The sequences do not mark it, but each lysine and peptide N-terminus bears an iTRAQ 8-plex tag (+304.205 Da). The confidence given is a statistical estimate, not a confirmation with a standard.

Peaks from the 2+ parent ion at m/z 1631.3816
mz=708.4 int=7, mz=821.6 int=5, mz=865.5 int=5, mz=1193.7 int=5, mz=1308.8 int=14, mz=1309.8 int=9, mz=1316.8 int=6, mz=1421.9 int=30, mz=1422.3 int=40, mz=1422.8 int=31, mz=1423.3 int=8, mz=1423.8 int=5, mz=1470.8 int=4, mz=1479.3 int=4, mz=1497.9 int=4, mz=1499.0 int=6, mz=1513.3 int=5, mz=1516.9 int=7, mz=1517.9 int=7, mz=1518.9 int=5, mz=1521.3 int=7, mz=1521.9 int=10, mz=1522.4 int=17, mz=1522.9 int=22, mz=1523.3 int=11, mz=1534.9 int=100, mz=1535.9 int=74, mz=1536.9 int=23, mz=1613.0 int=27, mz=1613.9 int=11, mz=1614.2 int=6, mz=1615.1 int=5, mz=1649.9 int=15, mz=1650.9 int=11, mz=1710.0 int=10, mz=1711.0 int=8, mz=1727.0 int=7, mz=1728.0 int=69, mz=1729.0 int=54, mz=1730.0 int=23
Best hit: N[+0.9840]GFIQSLKDDPSQSTNVLGEAK
Reliability: favoured
Lower-ranked matches: NGFIQ[+0.9840]SLKDDPSQSTNVLGEAK (outside chance)
Protein match: Immunoglobulin G-binding protein A (spa, P38507)
Species: Staphylococcus aureus
Matched peaks (first sequence):
mz=708.4 int=7 (y4), mz=821.6 int=5 (y5), mz=865.5 int=5 (b5), mz=1193.7 int=5 (?), mz=1308.8 int=14 (?), mz=1309.8 int=9 (?), mz=1316.8 int=6 (?), mz=1421.9 int=30 (y21++), mz=1422.3 int=40 (?), mz=1422.8 int=31 (?), mz=1423.3 int=8 (?), mz=1423.8 int=5 (?), mz=1470.8 int=4 (?), mz=1479.3 int=4 (?), mz=1497.9 int=4 (b8), mz=1499.0 int=6 (?), mz=1513.3 int=5 (?), mz=1516.9 int=7 (y12-H2O), mz=1517.9 int=7 (?), mz=1518.9 int=5 (?), mz=1521.3 int=7 (?), mz=1521.9 int=10 (?), mz=1522.4 int=17 (?), mz=1522.9 int=22 (?), mz=1523.3 int=11 (?), mz=1534.9 int=100 (y12), mz=1535.9 int=74 (y12 M+1), mz=1536.9 int=23 (?), mz=1613.0 int=27 (b9), mz=1613.9 int=11 (b9 M+1), mz=1614.2 int=6 (?), mz=1615.1 int=5 (?), mz=1649.9 int=15 (y13), mz=1650.9 int=11 (y13 M+1), mz=1710.0 int=10 (b10-H2O), mz=1711.0 int=8 (?), mz=1727.0 int=7 (?), mz=1728.0 int=69 (b10), mz=1729.0 int=54 (b10 M+1), mz=1730.0 int=23 (?)

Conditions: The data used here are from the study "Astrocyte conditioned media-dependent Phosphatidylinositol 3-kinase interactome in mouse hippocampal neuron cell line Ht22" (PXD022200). Sampled organism(s): Mus musculus. Conditions of this sample: strain: Ht22; material: cells; extract: PI3K p85 immunoprecipitate; mixed channels: astrocyte conditioned media x3, cell-free media x3, blocking-peptide negative control. Protease: trypsin. Spectra from Orbitrap Fusion, fragmentation method CID. Fragment tolerance: 0.5 m/z.